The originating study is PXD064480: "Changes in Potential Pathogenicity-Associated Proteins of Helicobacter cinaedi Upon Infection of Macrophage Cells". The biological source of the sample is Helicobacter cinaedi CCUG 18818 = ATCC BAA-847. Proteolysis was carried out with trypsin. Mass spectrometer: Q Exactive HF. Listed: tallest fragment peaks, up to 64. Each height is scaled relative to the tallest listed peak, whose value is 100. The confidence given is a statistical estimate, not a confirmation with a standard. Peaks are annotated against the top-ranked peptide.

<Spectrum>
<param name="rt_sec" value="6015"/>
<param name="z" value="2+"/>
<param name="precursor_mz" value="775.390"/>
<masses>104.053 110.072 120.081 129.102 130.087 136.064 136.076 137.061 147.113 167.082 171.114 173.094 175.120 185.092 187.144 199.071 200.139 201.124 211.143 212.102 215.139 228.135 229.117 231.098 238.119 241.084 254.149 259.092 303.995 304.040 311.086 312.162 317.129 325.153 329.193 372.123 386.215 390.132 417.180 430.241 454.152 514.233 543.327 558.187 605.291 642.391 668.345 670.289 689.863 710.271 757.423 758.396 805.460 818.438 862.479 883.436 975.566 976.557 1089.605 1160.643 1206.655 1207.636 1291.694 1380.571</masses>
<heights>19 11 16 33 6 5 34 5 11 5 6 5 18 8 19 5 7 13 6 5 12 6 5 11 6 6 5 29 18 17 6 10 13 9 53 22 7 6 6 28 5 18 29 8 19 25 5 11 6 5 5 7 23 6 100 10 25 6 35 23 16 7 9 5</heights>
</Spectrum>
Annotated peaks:
175.12  y1 +R
329.19  y3 +PG
430.24  y4 +T
543.33  y5 +L
642.39  y6 +V
805.46  y7 +Y
862.48  y8 +G
975.57  y9 +L
1089.61  y10 +N
1160.64  y11 +A
1291.69  y12 +M
259.09  b2 +EE
390.13  b3 +M
312.16  y3-NH3
241.08  b2-H2O
372.12  b3-H2O
558.19  b5-NH3
670.29  b6-H2O
231.10  a2
171.11  int. LG
187.14  int. LT-CO
200.14  int. NL-CO
215.14  int. LT
228.14  int. NL
317.13  int. MAN
104.05  immonium M
136.08  immonium Y
Best candidate: EEMANLGYVLTPGR [99%]
Intensity explained: 64%
Backbone bonds with an ion: 11 of 13
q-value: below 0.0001
Species: Helicobacter cinaedi
Measured neutral mass: 1548.765 Da